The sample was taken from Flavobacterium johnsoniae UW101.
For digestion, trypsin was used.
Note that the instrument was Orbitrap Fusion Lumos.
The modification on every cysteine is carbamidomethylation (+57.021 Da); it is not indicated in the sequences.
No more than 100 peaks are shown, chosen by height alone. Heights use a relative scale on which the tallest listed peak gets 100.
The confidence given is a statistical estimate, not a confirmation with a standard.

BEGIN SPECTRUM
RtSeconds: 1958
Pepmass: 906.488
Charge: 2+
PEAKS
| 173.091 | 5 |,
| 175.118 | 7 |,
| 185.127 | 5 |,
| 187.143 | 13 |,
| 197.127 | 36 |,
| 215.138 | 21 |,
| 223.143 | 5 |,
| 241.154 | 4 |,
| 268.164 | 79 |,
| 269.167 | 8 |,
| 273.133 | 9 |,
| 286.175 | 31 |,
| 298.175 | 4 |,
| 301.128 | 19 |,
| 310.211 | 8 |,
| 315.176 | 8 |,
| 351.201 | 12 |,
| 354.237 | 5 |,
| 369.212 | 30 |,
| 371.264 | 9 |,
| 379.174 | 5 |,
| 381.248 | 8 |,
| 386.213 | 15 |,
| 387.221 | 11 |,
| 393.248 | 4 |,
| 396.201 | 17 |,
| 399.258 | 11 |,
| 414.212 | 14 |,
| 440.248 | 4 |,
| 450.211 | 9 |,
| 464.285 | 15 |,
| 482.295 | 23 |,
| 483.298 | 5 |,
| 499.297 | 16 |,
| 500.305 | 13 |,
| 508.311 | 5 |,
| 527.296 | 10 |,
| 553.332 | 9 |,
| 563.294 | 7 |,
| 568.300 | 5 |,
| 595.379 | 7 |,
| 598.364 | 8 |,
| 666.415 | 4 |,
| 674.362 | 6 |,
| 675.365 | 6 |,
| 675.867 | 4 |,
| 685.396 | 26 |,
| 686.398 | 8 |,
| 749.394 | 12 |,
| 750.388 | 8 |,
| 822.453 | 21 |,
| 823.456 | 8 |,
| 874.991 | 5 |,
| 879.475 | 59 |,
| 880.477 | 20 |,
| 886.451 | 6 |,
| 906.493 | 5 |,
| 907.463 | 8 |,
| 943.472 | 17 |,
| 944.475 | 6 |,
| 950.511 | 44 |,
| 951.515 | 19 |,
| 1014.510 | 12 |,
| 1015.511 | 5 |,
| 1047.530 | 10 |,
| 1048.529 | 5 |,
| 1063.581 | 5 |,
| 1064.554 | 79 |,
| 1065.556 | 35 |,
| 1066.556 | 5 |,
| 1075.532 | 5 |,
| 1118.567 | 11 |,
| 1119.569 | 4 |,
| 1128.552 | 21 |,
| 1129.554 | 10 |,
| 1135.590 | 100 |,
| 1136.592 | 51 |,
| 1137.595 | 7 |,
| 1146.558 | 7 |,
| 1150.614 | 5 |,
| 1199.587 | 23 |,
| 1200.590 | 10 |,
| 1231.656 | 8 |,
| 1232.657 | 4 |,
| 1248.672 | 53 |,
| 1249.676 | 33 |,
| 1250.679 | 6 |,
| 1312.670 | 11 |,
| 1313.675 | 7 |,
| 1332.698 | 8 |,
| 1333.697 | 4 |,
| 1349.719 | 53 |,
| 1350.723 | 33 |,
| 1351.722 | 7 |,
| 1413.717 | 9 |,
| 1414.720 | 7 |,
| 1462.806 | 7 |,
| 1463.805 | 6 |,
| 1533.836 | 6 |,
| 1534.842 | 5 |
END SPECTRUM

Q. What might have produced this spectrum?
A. LTALTLANAGHSVIAGM(ox)R (99%)

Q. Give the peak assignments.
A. 175.118 (y1+), 187.143 (a2+), 197.127 (b2-H2O+), 215.138 (b2+), 268.164 (b3-H2O+), 269.167 (b3-H2O+ isotope), 286.175 (b3+), 315.176 (y3-CH4SO+), 371.264 (a4+), 379.174 (y3+), 381.248 (b4-H2O+), 386.213 (y4-CH4SO+), 387.221 (int TALT), 399.258 (b4+), 450.211 (y4+), 482.295 (b5-H2O+), 483.298 (b5-H2O+ isotope), 499.297 (y5-CH4SO+), 563.294 (y5+), 595.379 (b6-H2O+), 598.364 (y6-CH4SO+), 666.415 (b7-H2O+), 685.396 (y7-CH4SO+), 686.398 (y7-CH4SO+ isotope), 749.394 (y7+), 822.453 (y8-CH4SO+), 823.456 (y8-CH4SO+ isotope), 879.475 (y9-CH4SO+), 880.477 (y9-CH4SO+ isotope), 886.451 (y8+), 906.493 (parent++), 943.472 (y9+), 944.475 (y9+ isotope), 950.511 (y10-CH4SO+), 951.515 (y10-CH4SO+ isotope), 1014.510 (y10+), 1015.511 (y10+ isotope), 1063.581 (b11+), 1064.554 (y11-CH4SO+), 1065.556 (y11-CH4SO+ isotope), 1066.556 (y11-CH4SO+ 2nd isotope), 1128.552 (y11+), 1129.554 (y11+ isotope), 1135.590 (y12-CH4SO+), 1136.592 (y12-CH4SO+ isotope), 1137.595 (y12-CH4SO+ 2nd isotope), 1150.614 (b12+), 1199.587 (y12+), 1200.590 (y12+ isotope), 1248.672 (y13-CH4SO+), 1249.676 (y13-CH4SO+ isotope), 1250.679 (y13-CH4SO+ 2nd isotope), 1312.670 (y13+), 1313.675 (y13+ isotope), 1349.719 (y14-CH4SO+), 1350.723 (y14-CH4SO+ isotope), 1351.722 (y14-CH4SO+ 2nd isotope), 1413.717 (y14+), 1414.720 (y14+ isotope), 1462.806 (y15-CH4SO+), 1463.805 (y15-CH4SO+ isotope), 1533.836 (y16-CH4SO+), 1534.842 (y16-CH4SO+ isotope)